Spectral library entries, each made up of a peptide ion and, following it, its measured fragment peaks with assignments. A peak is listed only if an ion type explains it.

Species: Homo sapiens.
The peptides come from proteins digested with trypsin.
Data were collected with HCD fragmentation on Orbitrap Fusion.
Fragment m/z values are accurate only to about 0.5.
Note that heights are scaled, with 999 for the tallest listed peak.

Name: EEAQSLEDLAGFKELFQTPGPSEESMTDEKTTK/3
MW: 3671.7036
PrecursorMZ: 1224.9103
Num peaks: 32
129.1 62 y1-H2O
241.1 43 b2-H2O
259.1 98 b2
312.1 92 b3-H2O
349.2 62 y3
440.2 59 b4-H2O
458.2 55 b4
477.3 55 y4
527.3 64 b5-H2O
606.4 133 y5
607.3 49 y5 isotope
658.3 42 b6
742.1 171 y13++
770.5 100 y14++
810.1 131 y15-H2O++
819.1 999 y15++
822.5 73 y7
869.7 215 y16++
902.5 65 b8
953.6 59 y8
1022.6 58 y9-H2O
1040.6 74 y9
1041.6 55 y9 isotope
1169.5 81 y10
1170.6 58 y10 isotope
1188.4 63 b22++
1219.2 113 p-H2O+++
1294.5 151 y23++
1330.0 99 y24++
1482.8 50 y13
1636.8 148 y15
1637.8 161 y15 isotope
Match confidence: confident, 99%